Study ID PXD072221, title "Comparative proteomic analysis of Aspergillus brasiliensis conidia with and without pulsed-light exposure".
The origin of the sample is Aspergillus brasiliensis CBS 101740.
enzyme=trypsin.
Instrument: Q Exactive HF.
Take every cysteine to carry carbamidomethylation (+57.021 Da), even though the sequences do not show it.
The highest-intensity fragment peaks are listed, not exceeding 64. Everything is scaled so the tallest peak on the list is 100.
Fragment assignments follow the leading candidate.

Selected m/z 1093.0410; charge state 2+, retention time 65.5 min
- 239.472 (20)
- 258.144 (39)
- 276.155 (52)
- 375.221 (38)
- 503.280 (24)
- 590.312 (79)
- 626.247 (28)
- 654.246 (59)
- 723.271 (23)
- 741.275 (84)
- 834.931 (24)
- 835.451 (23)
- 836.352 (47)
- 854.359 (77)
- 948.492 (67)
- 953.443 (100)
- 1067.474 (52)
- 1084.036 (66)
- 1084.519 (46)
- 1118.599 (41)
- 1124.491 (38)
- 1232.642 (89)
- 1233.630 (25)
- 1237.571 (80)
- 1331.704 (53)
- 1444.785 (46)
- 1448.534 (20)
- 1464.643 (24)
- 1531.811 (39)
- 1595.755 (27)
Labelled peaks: y12 (1232.642), b7 (741.275), b12 (1237.571), y5 (590.312), b8 (854.359), y9 (948.492), precursor-H2O^2+ (1084.036), b6 (654.246), y13 (1331.704), y2 (276.155), b10 (1067.474), b8-H2O (836.352), y14 (1444.785), precursor-NH3^2+ (1084.519), y11 (1118.599), y15 (1531.811), y2-H2O (258.144), b11 (1124.491), y3 (375.221), a6 (626.247), b16 (1595.755), y4 (503.280), b7-H2O (723.271)
Proposed sequence: [Acetyl]-SGTNDHSLVNGIGSTISQVEK [near certain]
Modifications: acetylation on the N-terminus
Molecular formula: C90H149N27O36
Calculated monoisotopic mass: 2184.0659 Da
Precursor error: +0.7 ppm
Backbone bonds with an ion: 11 of 20
From protein: linoleate 8R-lipoxygenase (ASPBRDRAFT_127895, A0A1L9UH05)
Protein positions: 2-22
Taxon: Aspergillus brasiliensis
Precursor neutral mass: 2184.067 Da
Order not shown by the fragments: S1-H6, G13-I16, E20-K21